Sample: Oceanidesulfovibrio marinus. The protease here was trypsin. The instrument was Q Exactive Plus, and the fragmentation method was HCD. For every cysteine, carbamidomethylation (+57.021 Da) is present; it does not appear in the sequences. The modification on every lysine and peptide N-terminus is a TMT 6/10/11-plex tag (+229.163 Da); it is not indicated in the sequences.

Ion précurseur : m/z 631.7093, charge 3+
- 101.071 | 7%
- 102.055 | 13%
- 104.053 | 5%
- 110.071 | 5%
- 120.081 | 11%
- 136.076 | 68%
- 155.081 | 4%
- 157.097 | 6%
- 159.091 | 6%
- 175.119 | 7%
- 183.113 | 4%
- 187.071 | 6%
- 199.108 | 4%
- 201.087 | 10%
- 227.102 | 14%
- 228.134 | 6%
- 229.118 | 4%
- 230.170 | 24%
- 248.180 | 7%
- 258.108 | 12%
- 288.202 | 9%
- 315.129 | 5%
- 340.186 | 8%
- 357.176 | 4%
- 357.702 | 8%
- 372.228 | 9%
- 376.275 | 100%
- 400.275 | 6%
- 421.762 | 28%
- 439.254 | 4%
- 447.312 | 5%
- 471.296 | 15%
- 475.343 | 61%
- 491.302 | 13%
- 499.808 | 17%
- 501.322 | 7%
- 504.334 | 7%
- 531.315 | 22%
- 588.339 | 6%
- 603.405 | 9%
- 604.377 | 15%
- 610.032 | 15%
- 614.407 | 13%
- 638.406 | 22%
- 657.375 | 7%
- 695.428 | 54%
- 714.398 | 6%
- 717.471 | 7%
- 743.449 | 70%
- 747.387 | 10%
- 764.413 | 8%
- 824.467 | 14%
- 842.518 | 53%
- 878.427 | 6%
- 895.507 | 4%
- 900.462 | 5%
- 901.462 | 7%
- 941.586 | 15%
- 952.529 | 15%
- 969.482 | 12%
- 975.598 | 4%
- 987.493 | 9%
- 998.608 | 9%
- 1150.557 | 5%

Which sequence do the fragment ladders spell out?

Precursor: m/z 631.7093; charge: 3+; neutral mass: 1892.106 Da.

y series, read from the C-terminus, starting from water plus a proton (19.018):
y1 376.275: +357.257 = K(+229.16)
y2 475.343: +99.068 = V
y3 638.406: +163.063 = Y
y4 695.428: +57.022 = G
y5 824.467: +129.039 = E
y6 895.507: +71.040 = A
y7 952.529: +57.022 = G
The whole peptide (MH+) lies 940.58 above the last y ion, matching unidentified residues

b series | from N-terminus | start H+ (1.007):
b? 501.322: +500.315 = unidentified residues
b? 614.407: +113.085 = L/I
b? 743.449: +129.042 = E
b? 842.518: +99.069 = V
b? 941.586: +99.068 = V
b? 998.608: +57.022 = G

These singly charged ions give only part of the sequence: <gap 500.315>LEVVGAEGYVK. L stands for leucine or isoleucine, which have the same mass.

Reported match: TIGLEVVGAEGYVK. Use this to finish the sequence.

Gap 500.315 -> [TMT6plex]-TIG (500.316)
Whole peptide: calculated 1892.102 Da, measured 1892.106.

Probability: 99%
Peaks accounted for:
mz,ion
376.275,y1
475.343,y2
638.406,y3
695.428,y4
824.467,y5
895.507,y6
952.529,y7
501.322,b3
614.407,b4
743.449,b5
842.518,b6
941.586,b7
998.608,b8
439.254,y6-H2O^2
157.097,int(VG)
187.071,int(EG)
201.087,int(AE)
228.134,int(VGA)
229.118,int(EV)
258.108,int(GAE)
315.129,int(GAEG)
357.176,int(VGAE)
102.055,imm. E
136.076,imm. Y
230.170,tag ion